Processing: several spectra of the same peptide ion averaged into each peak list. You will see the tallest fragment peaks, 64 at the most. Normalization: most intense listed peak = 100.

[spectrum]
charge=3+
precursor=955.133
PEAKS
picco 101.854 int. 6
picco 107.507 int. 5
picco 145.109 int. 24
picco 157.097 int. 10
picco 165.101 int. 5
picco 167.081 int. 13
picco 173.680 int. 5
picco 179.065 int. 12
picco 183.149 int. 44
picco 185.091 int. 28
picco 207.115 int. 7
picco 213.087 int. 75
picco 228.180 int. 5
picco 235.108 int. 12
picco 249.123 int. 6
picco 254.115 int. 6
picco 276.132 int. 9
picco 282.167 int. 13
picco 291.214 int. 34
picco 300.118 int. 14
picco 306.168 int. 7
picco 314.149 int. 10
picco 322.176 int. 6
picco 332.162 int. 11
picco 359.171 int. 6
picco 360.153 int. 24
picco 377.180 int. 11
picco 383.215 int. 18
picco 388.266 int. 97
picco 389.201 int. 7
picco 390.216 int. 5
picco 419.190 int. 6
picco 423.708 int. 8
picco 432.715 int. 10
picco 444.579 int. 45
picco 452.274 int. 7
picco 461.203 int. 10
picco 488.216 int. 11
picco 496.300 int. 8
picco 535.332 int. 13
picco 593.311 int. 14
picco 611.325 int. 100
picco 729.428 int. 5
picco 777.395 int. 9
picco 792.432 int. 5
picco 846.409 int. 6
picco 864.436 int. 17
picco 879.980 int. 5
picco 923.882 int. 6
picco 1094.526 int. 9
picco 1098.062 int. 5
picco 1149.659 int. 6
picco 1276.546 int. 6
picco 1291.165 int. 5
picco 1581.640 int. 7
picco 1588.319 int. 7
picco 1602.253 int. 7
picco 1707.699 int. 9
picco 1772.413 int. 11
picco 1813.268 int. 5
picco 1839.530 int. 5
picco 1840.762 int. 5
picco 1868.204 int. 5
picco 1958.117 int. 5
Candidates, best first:
1. [iTRAQ4plex]-HTIDPSSPDFQPIPSFEEC[Carbamidomethyl]FPK[iTRAQ4plex] (prob. 90%)
Share of listed intensity explained: 50%; Taxon: Arabidopsis thaliana; Order not shown by the fragments: P5-D9, F10-C19
Ions assigned:
* 611.325 = b(4)
* 388.266 = y(2)
* 291.214 = y(1)
* 145.109 = tag ion
* 360.153 = internal-PDF
* 383.215 = b(2)
* 864.436 = b(7)-H2O
* 300.118 = internal-DPS
* 593.311 = b(4)-H2O
* 535.332 = y(3)
* 282.167 = b(1)
* 332.162 = internal-PSF
* 488.216 = internal-PDFQ
* 314.149 = internal-PSF-H2O
* 432.715 = b(7)-H2O++
* 461.203 = internal-PSFE
* 777.395 = b(6)-H2O
* 1094.526 = b(9)
* 496.300 = b(3)
* 306.168 = b(4)++
* 389.201 = b(6)-H2O++

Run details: Organism(s): Arabidopsis thaliana. Spectra were acquired by HCD fragmentation.